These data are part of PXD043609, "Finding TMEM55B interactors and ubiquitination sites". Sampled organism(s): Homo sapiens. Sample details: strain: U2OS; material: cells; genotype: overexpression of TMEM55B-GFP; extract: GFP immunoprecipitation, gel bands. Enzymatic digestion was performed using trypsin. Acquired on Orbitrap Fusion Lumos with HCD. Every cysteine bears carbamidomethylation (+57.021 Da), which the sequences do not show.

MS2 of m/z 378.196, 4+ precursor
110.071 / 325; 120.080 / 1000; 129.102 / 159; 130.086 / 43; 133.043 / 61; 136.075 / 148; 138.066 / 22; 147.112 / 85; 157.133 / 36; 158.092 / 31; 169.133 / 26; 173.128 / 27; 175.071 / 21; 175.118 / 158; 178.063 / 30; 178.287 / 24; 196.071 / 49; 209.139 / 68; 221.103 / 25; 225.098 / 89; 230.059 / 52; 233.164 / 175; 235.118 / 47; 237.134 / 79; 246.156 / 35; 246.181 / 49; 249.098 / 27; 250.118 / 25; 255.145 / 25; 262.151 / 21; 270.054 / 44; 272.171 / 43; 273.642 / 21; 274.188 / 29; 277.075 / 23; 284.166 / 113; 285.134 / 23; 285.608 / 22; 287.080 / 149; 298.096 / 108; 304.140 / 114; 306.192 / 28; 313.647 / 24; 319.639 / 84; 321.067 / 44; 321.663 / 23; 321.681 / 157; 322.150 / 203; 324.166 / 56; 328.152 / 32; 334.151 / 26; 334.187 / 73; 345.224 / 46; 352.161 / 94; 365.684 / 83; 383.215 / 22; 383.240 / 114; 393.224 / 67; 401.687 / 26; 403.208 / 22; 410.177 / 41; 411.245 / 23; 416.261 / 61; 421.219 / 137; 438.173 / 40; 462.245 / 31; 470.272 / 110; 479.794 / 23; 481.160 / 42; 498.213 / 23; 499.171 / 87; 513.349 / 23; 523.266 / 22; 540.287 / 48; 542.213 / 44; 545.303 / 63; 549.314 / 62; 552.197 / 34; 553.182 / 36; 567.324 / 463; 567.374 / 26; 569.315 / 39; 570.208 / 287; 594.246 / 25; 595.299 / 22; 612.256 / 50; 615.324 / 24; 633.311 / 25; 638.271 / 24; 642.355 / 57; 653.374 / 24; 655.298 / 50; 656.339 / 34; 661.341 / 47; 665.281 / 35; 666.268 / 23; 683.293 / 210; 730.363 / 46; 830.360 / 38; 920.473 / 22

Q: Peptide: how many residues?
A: Peptide length = 13 residues.

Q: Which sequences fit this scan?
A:
1. FLCHSNALPSHVK (99%)

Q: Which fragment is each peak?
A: 110.071 immonium H, 120.080 immonium F, 129.102 y1-18, 130.086 y1-17, 133.043 immonium C(cam), 147.112 y1, 233.164 a2, 246.181 y2, 284.166 y5^2+, 304.140 internal-PSH-18, 322.150 internal-PSH, 324.166 internal-SHV, 383.240 y3, 410.177 internal-HSNA, 421.219 internal-PSHV, 470.272 y4, 498.213 internal-LCHS, 499.171 internal-CHSN, 549.314 y5-18, 567.324 y5, 830.360 b7

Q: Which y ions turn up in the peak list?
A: y1, y2, y3, y4 and y5.

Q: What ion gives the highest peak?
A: m/z 120.080 is identified as immonium F, representing the immonium ion of phenylalanine.

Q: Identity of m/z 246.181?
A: The peak at m/z 246.181 belongs to y2, i.e. the last 2 residues (VK), charge 1+.